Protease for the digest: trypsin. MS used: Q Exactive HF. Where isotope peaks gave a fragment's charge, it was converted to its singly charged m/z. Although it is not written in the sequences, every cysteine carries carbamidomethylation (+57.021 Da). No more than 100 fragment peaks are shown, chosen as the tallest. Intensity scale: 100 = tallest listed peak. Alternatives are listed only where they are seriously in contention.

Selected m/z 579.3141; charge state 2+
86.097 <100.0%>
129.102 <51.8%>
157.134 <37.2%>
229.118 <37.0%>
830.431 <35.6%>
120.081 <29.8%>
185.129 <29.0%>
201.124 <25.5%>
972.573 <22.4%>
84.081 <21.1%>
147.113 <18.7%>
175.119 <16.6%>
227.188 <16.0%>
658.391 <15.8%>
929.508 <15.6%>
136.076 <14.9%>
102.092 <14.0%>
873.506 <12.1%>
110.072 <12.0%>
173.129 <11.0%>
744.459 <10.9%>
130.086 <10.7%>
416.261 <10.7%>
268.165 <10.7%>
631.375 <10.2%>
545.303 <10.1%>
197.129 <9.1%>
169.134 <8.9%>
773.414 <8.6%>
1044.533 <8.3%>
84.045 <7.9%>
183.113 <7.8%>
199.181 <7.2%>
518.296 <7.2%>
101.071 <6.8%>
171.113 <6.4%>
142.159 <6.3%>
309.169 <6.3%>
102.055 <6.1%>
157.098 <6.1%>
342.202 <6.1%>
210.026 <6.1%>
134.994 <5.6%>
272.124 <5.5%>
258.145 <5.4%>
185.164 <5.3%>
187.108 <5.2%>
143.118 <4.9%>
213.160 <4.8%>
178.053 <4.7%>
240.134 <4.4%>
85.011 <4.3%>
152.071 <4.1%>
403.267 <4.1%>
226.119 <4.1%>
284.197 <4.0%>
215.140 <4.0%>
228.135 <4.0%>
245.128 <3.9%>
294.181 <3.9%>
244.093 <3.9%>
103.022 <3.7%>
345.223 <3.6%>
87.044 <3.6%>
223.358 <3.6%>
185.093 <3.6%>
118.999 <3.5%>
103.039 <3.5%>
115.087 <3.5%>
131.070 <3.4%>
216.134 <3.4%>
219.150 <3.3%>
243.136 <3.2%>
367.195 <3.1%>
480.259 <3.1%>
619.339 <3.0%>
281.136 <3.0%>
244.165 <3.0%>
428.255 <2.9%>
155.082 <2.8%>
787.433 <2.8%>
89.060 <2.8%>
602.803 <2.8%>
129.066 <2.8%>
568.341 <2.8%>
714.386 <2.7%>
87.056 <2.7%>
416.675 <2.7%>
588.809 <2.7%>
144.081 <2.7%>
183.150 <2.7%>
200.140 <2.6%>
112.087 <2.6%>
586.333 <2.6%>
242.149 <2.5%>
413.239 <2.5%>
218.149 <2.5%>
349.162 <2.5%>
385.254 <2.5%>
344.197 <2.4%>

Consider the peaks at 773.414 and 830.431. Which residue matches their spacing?
gap=57.017; residue=glycine (G); residue mass=57.021

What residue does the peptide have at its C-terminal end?
R, that is, arginine.

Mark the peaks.
175.12 y(1) | 345.22 y(3) | 416.26 y(4) | 545.30 y(5) | 658.39 y(6) | 773.41 y(7) | 830.43 y(8) | 929.51 y(9) | 1044.53 y(10) | 229.12 b(2) | 367.20 b(4)-H2O | 201.12 a(2) | 242.15 int(AGL) | 272.12 int(DVG) | 84.05 imm E-H2O | 86.10 imm L/I | 102.06 imm E | 112.09 imm R-NH3

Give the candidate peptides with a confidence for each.
* LDVGDLEAGLR (0.99)

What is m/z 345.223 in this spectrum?
The peak at m/z 345.223 is y(3): the last 3 residues (GLR), charge 1+.

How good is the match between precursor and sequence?
Error in ppm: +4.2 (calculated m/z 579.3117).

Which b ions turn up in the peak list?
b2.